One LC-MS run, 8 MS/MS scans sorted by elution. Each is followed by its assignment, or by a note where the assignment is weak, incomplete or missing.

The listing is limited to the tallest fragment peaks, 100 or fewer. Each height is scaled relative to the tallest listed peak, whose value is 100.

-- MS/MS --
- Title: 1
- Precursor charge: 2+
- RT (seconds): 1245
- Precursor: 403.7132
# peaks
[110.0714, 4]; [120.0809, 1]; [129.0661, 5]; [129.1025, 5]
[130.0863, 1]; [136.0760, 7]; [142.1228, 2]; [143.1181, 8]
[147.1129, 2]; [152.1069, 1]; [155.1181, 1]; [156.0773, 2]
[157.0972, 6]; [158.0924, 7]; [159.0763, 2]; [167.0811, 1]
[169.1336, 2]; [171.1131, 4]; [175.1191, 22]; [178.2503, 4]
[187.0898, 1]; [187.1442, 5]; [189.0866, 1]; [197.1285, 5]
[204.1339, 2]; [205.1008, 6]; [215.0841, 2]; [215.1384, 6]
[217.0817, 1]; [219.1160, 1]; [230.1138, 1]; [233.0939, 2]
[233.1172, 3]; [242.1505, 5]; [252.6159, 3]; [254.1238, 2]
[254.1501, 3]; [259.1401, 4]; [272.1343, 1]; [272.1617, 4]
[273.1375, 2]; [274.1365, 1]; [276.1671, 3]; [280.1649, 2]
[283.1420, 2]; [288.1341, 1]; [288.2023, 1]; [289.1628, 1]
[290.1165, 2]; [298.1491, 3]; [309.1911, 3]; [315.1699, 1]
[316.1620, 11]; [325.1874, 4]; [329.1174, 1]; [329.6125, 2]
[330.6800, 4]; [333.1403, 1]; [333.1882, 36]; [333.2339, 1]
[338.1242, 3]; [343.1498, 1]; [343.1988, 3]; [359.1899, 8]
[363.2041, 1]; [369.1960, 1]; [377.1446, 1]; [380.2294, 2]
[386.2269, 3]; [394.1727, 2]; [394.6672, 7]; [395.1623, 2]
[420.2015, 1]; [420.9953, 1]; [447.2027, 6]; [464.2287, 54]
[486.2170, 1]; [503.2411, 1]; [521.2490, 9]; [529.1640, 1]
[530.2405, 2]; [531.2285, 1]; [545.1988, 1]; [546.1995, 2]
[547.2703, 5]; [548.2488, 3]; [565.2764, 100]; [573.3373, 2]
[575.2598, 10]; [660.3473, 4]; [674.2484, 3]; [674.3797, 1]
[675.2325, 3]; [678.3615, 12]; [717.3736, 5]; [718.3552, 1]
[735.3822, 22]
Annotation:
m/z 175.1191: y1 +R
m/z 276.1671: y2 +T
m/z 333.1882: y3 +G
m/z 464.2287: y4 +M
m/z 565.2764: y5 +T
m/z 283.1420: y5++
m/z 678.3615: y6 +L
m/z 735.3822: y7 +G
m/z 129.0661: b2 +AG
m/z 242.1505: b3 +L
m/z 343.1988: b4 +T
m/z 158.0924: y1-NH3
m/z 259.1401: y2-NH3
m/z 316.1620: y3-NH3
m/z 447.2027: y4-NH3
m/z 547.2703: y5-H2O
m/z 548.2488: y5-NH3
m/z 274.1365: y5-H2O++
m/z 660.3473: y6-H2O
m/z 330.6800: y6-H2O++
m/z 717.3736: y7-H2O
m/z 718.3552: y7-NH3
m/z 359.1899: y7-H2O++
m/z 325.1874: b4-H2O
m/z 143.1181: internal GL-CO
m/z 159.0763: internal GT
m/z 171.1131: internal GL
m/z 187.1442: internal LT-CO
m/z 197.1285: internal LT-H2O
m/z 205.1008: internal TM-CO
m/z 215.0841: internal TM-H2O
m/z 215.1384: internal LT
m/z 233.0939: internal TM
m/z 254.1501: internal GLT-H2O
m/z 272.1617: internal GLT
m/z 290.1165: internal TMG
Possible sequences:
1) AGLTMGTR, probability 99%
Calculated mass: 805.4116 Da
Cleavages seen: 7 of 7

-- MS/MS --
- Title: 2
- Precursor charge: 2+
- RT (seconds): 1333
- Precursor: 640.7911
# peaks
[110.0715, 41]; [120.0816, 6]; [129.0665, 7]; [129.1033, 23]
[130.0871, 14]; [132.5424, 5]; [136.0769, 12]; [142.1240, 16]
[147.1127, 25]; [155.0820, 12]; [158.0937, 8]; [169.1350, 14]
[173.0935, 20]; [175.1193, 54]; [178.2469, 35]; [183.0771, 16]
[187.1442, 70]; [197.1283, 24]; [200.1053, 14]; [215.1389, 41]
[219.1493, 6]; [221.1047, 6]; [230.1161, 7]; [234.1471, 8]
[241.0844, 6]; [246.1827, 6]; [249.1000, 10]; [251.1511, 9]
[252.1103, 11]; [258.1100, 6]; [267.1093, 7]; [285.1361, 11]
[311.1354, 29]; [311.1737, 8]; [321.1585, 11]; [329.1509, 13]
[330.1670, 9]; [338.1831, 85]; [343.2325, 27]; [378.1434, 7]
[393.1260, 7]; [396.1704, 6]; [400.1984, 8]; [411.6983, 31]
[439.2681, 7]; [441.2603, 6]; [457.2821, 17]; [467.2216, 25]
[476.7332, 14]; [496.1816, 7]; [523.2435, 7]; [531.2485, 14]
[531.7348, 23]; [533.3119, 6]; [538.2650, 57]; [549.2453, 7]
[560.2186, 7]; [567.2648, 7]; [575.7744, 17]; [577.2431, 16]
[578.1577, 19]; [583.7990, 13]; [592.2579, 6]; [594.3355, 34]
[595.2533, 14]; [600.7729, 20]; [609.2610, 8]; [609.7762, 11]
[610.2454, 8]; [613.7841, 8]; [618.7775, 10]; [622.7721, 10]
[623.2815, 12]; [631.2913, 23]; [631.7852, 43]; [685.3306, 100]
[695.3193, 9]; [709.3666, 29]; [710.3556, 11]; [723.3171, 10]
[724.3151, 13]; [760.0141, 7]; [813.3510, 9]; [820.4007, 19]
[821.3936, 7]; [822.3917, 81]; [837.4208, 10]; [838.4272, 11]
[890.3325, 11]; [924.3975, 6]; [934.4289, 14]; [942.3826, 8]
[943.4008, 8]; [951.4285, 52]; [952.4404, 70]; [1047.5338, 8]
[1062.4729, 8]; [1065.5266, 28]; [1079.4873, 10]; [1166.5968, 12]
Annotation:
m/z 175.1193: y1 +R
m/z 338.1831: y2 +Y
m/z 467.2216: y3 +E
m/z 538.2650: y4 +A
m/z 685.3306: y5 +F
m/z 822.3917: y6 +H
m/z 411.6983: y6++
m/z 951.4285: y7 +E
m/z 1079.4873: y8 +Q
m/z 575.7744: y9++ +A
m/z 329.1509: b3 +EAQ
m/z 595.2533: b5 +EH
m/z 813.3510: b7 +FA
m/z 942.3826: b8 +E
m/z 158.0937: y1-NH3
m/z 321.1585: y2-NH3
m/z 1062.4729: y8-NH3
m/z 531.2485: y8-H2O++
m/z 531.7348: y8-NH3++
m/z 567.2648: y9-NH3++
m/z 183.0771: b2-H2O
m/z 311.1354: b3-H2O
m/z 577.2431: b5-H2O
m/z 724.3151: b6-H2O
m/z 924.3975: b8-H2O
m/z 173.0935: a2
m/z 631.2913: p-H2O++
m/z 631.7852: p-NH3++
m/z 200.1053: internal AQ
m/z 230.1161: internal QE-CO
m/z 249.1000: internal EH-H2O
m/z 258.1100: internal QE
m/z 267.1093: internal EH
m/z 285.1361: internal HF
m/z 110.0715: imm. H
m/z 120.0816: imm. F
m/z 136.0769: imm. Y
m/z 952.4404: y7 M+1
Possible sequences:
1) EAQEHFAEYR selected as M+1, probability 99%
Calculated mass: 1278.5629 Da
Cleavages seen: 9 of 9

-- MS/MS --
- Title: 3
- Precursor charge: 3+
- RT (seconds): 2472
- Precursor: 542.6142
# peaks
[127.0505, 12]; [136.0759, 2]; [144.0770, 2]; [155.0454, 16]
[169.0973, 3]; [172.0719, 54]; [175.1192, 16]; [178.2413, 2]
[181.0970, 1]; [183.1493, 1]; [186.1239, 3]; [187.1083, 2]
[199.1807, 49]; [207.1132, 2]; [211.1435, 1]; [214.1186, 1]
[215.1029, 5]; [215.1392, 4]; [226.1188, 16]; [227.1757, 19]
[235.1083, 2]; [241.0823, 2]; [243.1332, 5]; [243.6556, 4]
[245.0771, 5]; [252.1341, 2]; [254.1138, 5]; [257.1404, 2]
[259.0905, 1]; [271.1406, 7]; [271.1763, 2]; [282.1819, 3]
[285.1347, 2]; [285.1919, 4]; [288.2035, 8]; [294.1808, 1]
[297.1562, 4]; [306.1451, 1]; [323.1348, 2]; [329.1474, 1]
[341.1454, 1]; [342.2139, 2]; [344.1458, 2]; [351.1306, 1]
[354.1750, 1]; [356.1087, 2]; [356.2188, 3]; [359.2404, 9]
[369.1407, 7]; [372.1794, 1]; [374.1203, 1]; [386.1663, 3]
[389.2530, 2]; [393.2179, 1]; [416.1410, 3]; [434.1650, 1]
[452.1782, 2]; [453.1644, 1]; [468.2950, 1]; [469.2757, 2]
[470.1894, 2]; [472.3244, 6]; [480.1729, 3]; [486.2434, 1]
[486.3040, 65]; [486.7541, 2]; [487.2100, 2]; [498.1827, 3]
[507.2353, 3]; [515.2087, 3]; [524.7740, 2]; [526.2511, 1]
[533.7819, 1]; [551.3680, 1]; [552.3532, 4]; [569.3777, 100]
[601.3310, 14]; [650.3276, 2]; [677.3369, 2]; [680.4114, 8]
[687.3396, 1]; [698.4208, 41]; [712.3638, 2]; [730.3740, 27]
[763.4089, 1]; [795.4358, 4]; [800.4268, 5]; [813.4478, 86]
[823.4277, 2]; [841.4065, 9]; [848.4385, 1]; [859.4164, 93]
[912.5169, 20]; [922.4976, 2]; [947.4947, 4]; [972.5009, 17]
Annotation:
m/z 175.1192: y1 +R
m/z 507.2353: y4 +TC[Carbamidomethyl]A
m/z 677.3369: y6 +GL
m/z 650.3276: b7
m/z 763.4089: b8 +L
Possible sequences:
1) IAAHAADLANGLTC[Carbamidomethyl]AR selected as M+1, probability 35%

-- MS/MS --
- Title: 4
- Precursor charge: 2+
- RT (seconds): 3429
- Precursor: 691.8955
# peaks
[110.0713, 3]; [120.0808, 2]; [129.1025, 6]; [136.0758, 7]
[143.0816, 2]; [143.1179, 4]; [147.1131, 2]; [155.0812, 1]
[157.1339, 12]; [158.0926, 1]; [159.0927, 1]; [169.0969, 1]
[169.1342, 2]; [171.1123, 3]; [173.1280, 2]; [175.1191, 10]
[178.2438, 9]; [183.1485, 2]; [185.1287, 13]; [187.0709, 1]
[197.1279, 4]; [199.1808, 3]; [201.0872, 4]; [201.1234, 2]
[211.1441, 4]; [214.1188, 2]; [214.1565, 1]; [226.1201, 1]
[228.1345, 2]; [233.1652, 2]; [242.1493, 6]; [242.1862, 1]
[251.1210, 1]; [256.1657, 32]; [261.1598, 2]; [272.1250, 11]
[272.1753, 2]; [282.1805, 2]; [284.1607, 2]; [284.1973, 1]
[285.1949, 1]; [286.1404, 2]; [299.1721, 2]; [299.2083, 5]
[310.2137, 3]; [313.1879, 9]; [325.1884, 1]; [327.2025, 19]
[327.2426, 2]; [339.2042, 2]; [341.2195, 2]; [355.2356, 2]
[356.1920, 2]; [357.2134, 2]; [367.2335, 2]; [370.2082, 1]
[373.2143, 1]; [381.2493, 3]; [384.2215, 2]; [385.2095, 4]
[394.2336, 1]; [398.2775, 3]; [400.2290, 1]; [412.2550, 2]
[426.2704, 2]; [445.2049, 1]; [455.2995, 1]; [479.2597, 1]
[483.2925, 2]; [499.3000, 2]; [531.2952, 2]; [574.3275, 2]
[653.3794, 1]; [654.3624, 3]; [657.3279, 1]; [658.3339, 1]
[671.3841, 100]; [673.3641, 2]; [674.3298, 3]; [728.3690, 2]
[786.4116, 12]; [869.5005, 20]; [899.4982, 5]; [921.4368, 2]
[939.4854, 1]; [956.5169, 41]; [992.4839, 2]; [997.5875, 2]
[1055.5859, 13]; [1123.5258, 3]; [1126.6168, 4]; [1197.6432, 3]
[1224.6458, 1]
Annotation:
m/z 175.1191: y1 +R
m/z 574.3275: y6
m/z 671.3841: y7 +P
m/z 786.4116: y8 +D
m/z 899.4982: y9 +L
m/z 956.5169: y10 +G
m/z 1055.5859: y11 +V
m/z 1126.6168: y12 +A
m/z 185.1287: b2 +AL
m/z 256.1657: b3 +A
m/z 327.2025: b4 +A
m/z 426.2704: b5 +V
m/z 483.2925: b6 +G
m/z 158.0926: y1-NH3
m/z 499.3000: y5-H2O
m/z 653.3794: y7-H2O
m/z 654.3624: y7-NH3
m/z 939.4854: y10-NH3
m/z 157.1339: a2
m/z 299.2083: a4
m/z 398.2775: a5
m/z 455.2995: a6
m/z 143.0816: internal AA
m/z 143.1179: internal AV-CO
m/z 155.0812: internal PG
m/z 171.1123: internal AV
m/z 173.1280: internal TV-CO
m/z 201.1234: internal TV
m/z 226.1201: internal PGA
m/z 228.1345: internal AVG
m/z 242.1493: internal AAV
m/z 286.1404: internal GLD
m/z 299.1721: internal AAVG
m/z 341.2195: internal AVGL
m/z 355.2356: internal LAAV
m/z 385.2095: internal VGLD
Possible sequences:
1) ALAAVGLDPGAATVR selected as M+1, probability 99%
Calculated mass: 1380.7725 Da
Cleavages seen: 9 of 14

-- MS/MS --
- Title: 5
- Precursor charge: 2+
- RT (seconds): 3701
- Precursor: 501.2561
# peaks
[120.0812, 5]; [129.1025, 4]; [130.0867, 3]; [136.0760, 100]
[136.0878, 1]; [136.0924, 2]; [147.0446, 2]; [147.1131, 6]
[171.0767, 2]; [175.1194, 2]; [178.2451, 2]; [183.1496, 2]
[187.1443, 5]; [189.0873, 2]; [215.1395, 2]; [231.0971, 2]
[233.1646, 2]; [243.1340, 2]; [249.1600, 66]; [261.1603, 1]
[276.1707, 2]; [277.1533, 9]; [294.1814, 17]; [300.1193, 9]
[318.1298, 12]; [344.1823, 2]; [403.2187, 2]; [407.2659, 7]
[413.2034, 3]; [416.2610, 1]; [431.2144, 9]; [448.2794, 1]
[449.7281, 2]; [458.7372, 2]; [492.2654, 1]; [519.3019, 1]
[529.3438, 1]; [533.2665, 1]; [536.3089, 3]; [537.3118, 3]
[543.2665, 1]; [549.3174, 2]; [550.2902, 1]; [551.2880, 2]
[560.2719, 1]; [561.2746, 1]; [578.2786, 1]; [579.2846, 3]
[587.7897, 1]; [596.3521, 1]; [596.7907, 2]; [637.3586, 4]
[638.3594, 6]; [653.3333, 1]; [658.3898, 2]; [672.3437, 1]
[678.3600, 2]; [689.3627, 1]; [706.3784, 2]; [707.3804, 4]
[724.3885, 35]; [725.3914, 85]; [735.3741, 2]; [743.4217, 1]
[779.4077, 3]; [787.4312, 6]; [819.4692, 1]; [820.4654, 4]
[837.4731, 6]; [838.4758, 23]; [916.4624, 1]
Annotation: none
Possible sequences: unknown

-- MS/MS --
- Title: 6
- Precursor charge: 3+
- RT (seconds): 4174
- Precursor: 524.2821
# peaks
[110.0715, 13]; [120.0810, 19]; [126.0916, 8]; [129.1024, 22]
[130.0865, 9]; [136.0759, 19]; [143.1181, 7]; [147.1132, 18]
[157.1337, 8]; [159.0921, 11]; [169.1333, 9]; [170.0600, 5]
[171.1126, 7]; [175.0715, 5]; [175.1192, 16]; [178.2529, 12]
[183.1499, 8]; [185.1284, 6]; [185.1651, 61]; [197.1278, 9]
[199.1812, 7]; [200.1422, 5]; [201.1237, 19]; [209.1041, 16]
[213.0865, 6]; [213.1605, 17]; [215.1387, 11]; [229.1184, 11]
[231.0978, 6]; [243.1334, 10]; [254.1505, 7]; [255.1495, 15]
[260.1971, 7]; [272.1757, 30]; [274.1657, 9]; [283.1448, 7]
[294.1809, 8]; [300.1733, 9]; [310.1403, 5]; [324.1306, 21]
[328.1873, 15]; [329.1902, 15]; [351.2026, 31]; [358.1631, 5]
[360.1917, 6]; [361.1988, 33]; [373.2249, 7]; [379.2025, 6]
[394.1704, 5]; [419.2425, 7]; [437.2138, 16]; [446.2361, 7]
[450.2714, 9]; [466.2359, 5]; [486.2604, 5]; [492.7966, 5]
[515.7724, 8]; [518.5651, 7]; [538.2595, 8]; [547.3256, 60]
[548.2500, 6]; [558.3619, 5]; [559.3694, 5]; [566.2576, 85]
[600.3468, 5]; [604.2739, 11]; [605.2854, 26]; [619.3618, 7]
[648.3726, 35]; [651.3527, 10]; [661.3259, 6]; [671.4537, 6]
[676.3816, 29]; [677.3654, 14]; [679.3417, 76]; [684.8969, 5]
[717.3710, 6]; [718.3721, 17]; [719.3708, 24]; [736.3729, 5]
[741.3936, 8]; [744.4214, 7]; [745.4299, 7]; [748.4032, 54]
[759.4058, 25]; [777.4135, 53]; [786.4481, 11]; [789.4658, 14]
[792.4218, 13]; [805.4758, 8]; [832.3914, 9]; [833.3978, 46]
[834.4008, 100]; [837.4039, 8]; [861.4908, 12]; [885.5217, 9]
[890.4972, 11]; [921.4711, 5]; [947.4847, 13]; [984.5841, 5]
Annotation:
m/z 147.1132: y1 +K
m/z 294.1809: y2 +F
m/z 351.2026: y3 +G
m/z 450.2714: y4 +V
m/z 547.3256: y5 +P
m/z 274.1657: y5++
m/z 648.3726: y6 +T
m/z 777.4135: y7 +E
m/z 890.4972: y8 +I
m/z 209.1041: b2 +AH
m/z 324.1306: b3 +D
m/z 437.2138: b4 +L
m/z 566.2576: b5 +E
m/z 679.3417: b6 +I
m/z 792.4218: b7 +I
m/z 921.4711: b8 +E
m/z 129.1024: y1-H2O
m/z 130.0865: y1-NH3
m/z 759.4058: y7-H2O
m/z 548.2500: b5-H2O
m/z 661.3259: b6-H2O
m/z 538.2595: a5
m/z 254.1505: internal PVG
m/z 358.1631: internal DLE
m/z 110.0715: imm. H
m/z 120.0810: imm. F
Possible sequences:
1) AHDLEIIETPVGFK selected as M+2, probability 99%
Calculated mass: 1567.8246 Da
Cleavages seen: 12 of 13

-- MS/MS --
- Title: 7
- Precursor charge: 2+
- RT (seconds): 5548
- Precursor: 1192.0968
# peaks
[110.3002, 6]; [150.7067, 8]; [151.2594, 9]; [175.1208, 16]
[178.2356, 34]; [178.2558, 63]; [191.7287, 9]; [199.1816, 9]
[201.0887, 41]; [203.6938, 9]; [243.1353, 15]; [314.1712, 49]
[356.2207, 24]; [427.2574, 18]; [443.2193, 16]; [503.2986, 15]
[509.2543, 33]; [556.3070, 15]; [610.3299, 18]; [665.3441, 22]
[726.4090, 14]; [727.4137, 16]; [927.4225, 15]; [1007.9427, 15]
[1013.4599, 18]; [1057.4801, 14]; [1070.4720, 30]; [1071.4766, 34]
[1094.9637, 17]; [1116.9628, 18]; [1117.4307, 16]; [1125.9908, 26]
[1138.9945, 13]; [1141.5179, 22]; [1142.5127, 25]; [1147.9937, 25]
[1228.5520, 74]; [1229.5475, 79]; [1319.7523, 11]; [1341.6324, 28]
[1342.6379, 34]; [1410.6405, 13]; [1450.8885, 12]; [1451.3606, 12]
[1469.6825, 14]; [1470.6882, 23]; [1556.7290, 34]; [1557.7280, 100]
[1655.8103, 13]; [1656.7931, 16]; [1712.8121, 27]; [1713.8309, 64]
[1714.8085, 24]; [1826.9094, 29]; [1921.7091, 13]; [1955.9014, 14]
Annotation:
m/z 175.1208: y1 +R
m/z 509.2543: y5
m/z 665.3441: y7 +GV
m/z 1013.4599: y10 +SC[Carbamidomethyl]T
m/z 1070.4720: y11 +G
m/z 1141.5179: y12 +A
m/z 1228.5520: y13 +S
m/z 1341.6324: y14 +I
m/z 1469.6825: y15 +Q
m/z 1556.7290: y16 +S
m/z 1655.8103: y17 +V
m/z 1712.8121: y18 +G
m/z 201.0887: b2 +AE
m/z 314.1712: b3 +L
m/z 427.2574: b4 +L
m/z 556.3070: b5 +E
m/z 726.4090: b7 +LG
m/z 356.2207: internal ELL
m/z 727.4137: b7 M+1
m/z 1071.4766: y11 M+1
m/z 1142.5127: y12 M+1
m/z 1229.5475: y13 M+1
m/z 1342.6379: y14 M+1
m/z 1470.6882: y15 M+1
m/z 1557.7280: y16 M+1
Possible sequences:
1) AELLELGVSQISAGSC[Carbamidomethyl]TGVGGYGR selected as M+2, probability 95%
Calculated mass: 2380.1693 Da
Cleavages seen: 16 of 23

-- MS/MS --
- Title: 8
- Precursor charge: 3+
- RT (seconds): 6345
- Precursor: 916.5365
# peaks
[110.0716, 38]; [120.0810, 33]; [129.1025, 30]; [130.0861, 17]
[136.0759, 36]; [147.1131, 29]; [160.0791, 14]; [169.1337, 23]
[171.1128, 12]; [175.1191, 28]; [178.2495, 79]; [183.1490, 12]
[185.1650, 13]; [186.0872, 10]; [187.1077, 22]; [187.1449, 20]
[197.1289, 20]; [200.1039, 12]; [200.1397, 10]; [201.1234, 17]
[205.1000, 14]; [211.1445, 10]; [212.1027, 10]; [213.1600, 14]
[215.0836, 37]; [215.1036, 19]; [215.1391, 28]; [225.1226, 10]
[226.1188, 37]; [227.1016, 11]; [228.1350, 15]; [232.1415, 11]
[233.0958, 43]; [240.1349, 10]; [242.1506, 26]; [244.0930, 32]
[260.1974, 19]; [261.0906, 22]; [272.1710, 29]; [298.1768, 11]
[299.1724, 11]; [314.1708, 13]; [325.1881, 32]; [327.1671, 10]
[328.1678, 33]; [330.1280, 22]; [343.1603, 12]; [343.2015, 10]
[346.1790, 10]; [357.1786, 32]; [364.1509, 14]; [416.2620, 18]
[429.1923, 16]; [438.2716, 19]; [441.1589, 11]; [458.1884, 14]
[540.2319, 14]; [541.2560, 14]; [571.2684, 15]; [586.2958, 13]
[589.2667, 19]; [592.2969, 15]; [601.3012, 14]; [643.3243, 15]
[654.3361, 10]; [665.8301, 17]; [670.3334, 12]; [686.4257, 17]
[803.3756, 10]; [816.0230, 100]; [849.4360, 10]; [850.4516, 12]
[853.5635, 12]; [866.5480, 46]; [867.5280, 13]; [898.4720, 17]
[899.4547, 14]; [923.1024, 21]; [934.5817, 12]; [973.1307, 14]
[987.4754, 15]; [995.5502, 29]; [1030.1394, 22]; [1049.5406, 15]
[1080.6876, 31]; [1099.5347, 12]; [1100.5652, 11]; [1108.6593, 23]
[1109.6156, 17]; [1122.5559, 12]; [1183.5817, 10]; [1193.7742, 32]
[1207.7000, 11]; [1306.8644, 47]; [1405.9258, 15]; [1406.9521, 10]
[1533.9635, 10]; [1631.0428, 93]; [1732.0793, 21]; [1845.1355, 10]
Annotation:
m/z 147.1131: y1 +K
m/z 260.1974: y2 +I
m/z 853.5635: y8
m/z 1080.6876: y10 +NI
m/z 1193.7742: y11 +I
m/z 1306.8644: y12 +L
m/z 1405.9258: y13 +V
m/z 1631.0428: y15 +PQ
m/z 816.0230: y15++
m/z 1732.0793: y16 +T
m/z 866.5480: y16++
m/z 1030.1394: y19++ +DVI
m/z 233.0958: b2 +MT
m/z 346.1790: b3 +I
m/z 589.2667: b5 +QD
m/z 129.1025: y1-H2O
m/z 130.0861: y1-NH3
m/z 215.0836: b2-H2O
m/z 328.1678: b3-H2O
m/z 1099.5347: b10-NH3
m/z 205.1000: a2
m/z 242.1506: internal VAA
m/z 314.1708: internal VDV
m/z 325.1881: internal PQV
m/z 327.1671: internal TPQ
m/z 330.1280: internal DVD
m/z 343.1603: internal QDV
m/z 357.1786: internal IQD
m/z 438.2716: internal PQVL
m/z 458.1884: internal QDVD
Possible sequences:
1) MTIQDVDVITPQVLINIRPVVAAIK selected as M+1, probability 99%
Calculated mass: 2745.5827 Da
Cleavages seen: 13 of 24

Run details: Taxon: Moorella thermoacetica ATCC 39073. The sample: strain: ATCC 39073. Digestion was done with trypsin. The spectra come from Orbitrap Fusion Lumos, and fragmentation was by HCD.